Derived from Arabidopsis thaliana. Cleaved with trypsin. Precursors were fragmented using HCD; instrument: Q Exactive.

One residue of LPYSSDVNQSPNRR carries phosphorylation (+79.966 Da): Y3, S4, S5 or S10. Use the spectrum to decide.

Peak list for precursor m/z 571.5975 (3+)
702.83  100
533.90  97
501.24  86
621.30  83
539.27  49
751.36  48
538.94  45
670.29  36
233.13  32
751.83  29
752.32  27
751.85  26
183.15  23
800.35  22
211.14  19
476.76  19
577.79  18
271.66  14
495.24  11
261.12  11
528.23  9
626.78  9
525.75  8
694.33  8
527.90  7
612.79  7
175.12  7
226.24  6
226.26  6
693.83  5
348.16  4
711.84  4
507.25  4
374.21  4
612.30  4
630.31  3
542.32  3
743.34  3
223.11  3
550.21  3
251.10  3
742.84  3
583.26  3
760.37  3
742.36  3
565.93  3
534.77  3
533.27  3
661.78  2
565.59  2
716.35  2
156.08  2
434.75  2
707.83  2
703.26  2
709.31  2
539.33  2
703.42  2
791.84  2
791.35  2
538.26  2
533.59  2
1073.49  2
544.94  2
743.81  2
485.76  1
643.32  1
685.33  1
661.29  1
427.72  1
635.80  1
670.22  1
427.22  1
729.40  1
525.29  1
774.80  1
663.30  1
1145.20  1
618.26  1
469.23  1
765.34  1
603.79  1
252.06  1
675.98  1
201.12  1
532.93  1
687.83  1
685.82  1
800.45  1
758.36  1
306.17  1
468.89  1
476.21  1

S10 bears the modification, and the peptide is LPYSSDVNQS(ph)PNRR. Evidence: y8++ at 525.75, y9++ at 583.26 and y5 at 709.31. Fits S10. Does not fit S5. S10 accounts for y8++ at 525.75, y9++ at 583.26 and y10++ at 626.78, which S4 cannot do. Agreement with y8++ at 525.75, y10++ at 626.78 and y11++ at 670.29 is found for S10 but not for Y3.

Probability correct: 99%
Fragment annotation: 175.12: y1, 183.15: a2, 211.14: b2, 223.11: YS-CO internal, 233.13: PY-CO internal, 251.10: YS internal, 261.12: PY internal, 271.66: y4++, 306.17: y5-H3PO4++, 348.16: PYS internal, 374.21: b3, 427.22: y7-H3PO4++, 476.21: y7++, 476.76: y8-H3PO4++, 525.29: y4-NH3, 525.75: y8++, 533.90: y13+++, 538.94: precursor-H3PO4+++, 539.27: precursor-H3PO4+++ isotope, 542.32: y4, 550.21: PYSSD internal, 565.59: precursor-H2O+++, 565.93: precursor-NH3+++, 577.79: y10-H3PO4++, 583.26: y9++, 618.26: y10-NH3++, 621.30: y11-H3PO4++, 626.78: y10++, 661.29: y11-H2O++, 661.78: y11-NH3++, 663.30: b6, 670.29: y11++, 702.83: y12-H3PO4++, 709.31: y5, 751.36: y13-H3PO4++, 751.83: y12++, 791.35: y13-H2O++, 791.84: y13-NH3++, 800.35: y13++, 1073.49: b10-H3PO4